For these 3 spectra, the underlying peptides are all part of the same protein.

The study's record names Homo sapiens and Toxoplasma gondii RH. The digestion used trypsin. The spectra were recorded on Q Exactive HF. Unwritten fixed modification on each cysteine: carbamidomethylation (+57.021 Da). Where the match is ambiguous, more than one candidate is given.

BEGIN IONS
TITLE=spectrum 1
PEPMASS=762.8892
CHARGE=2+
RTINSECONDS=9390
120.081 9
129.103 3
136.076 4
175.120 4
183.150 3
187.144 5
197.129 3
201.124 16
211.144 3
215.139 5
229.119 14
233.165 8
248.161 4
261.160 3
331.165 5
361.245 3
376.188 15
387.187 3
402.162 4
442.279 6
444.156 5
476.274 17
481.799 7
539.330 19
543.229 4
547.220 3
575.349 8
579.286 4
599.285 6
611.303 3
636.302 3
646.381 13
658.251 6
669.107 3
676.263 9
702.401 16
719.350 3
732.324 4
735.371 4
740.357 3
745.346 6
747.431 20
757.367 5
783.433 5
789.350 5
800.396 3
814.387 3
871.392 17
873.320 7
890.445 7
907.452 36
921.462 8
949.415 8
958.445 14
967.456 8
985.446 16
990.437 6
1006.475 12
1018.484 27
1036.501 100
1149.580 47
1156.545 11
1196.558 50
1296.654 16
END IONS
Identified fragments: y2 at 248.161, y3 at 361.245, y4 at 476.274, y5 at 575.349, y6 at 646.381, y7 at 747.431, y8 at 907.452, y9 at 1036.501, y10 at 1149.580, y11 at 1296.654, b2 at 229.119, b3 at 376.188, y1-H2O at 129.103, y8-NH3 at 890.445, y9-H2O at 1018.484, a2 at 201.124, internal IT-CO at 187.144, internal IT-H2O at 197.129, internal IT at 215.139, internal IF-CO at 233.165, internal IF at 261.160, internal TAVD at 387.187, immonium F at 120.081
Candidates:
1. DIFIECTAVDITK | 99%
Probable co-eluting peptide: LASCHYLDGLPTSGGGSSFGFR [z=3] - y1 at 175.120, y7 at 757.367, y8 at 814.387, y10 at 958.445, y12 at 1156.545

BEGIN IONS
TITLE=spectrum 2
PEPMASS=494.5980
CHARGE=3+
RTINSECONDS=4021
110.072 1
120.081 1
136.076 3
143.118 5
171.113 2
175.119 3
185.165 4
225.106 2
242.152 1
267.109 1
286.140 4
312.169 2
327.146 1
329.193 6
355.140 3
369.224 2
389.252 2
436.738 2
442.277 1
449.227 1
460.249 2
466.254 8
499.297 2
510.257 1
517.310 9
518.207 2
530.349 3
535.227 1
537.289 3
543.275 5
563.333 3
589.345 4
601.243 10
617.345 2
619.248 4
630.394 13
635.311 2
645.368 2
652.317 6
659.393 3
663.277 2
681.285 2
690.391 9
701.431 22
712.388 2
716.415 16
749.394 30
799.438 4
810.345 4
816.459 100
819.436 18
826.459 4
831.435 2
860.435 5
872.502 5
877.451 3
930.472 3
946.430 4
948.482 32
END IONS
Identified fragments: y1 at 175.119, y3 at 329.193, y4 at 442.277, y5 at 589.345, y6 at 690.391, y7 at 819.436, y8 at 948.482, y9++ at 543.275, y11++ at 635.311, y3-NH3 at 312.169, y8-H2O at 930.472, a2 at 185.165, internal PSHEET at 681.285, immonium H at 110.072, immonium F at 120.081
Candidates:
1. LVPSHEETFLPGR | 99%
Probable co-eluting peptide: AVDALQLTR [z=2] - b2 at 171.113, b3 at 286.140, y3 at 389.252, y4 at 517.310, y5 at 630.394, y6 at 701.431, y7 at 816.459

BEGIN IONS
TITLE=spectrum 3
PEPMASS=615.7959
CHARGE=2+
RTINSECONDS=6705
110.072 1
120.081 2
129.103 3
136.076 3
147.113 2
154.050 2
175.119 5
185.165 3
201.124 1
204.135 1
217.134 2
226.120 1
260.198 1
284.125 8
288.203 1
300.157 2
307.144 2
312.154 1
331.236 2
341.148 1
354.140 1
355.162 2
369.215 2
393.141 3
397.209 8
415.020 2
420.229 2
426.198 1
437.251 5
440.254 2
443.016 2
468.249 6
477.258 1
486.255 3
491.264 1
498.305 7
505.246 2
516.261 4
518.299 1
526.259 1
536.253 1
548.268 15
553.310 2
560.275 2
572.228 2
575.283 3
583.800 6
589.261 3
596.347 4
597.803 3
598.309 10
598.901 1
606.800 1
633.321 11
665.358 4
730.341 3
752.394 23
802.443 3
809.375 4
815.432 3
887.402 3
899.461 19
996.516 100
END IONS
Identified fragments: y1 at 175.119, y3 at 437.251, y5 at 665.358, y6 at 752.394, y7 at 899.461, y8 at 996.516, y3-NH3 at 420.229, b7-CH4SO at 730.341, precursor-CH4SO++ at 583.800, internal SL at 201.124, internal PFSLD at 560.275, immonium F at 120.081, immonium Y at 136.076
Candidates:
1. SM[+15.9949]PFSLDYVR | 99%

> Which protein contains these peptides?
phenylalanine--tRNA ligase (BN1205_050870, A0A125YXZ8, Toxoplasma gondii).

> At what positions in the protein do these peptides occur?
DIFIECTAVDITK (238-250), SMPFSLDYVR (318-327), LVPSHEETFLPGR (600-612).

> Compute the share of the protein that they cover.
Coverage 5% (36/675 residues).